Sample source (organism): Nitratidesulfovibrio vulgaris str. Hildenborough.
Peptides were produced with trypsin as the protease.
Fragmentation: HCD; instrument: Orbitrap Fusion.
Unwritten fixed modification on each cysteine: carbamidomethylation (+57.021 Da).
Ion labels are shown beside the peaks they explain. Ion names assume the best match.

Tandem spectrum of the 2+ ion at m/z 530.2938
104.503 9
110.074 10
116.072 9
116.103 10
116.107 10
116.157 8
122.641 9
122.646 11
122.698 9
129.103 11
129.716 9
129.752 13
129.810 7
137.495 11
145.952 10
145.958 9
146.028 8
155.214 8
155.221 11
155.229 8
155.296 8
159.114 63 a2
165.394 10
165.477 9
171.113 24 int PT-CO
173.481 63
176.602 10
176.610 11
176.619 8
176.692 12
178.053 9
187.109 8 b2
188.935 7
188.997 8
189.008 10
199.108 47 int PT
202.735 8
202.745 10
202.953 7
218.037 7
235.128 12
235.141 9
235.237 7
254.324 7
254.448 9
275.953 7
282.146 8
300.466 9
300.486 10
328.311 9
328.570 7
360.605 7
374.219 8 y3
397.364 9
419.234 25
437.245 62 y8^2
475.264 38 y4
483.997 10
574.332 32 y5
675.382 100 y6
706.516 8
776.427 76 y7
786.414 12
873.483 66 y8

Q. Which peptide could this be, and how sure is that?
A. SVPTTVTAQR
Confidence: secure

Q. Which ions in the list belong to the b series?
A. b2.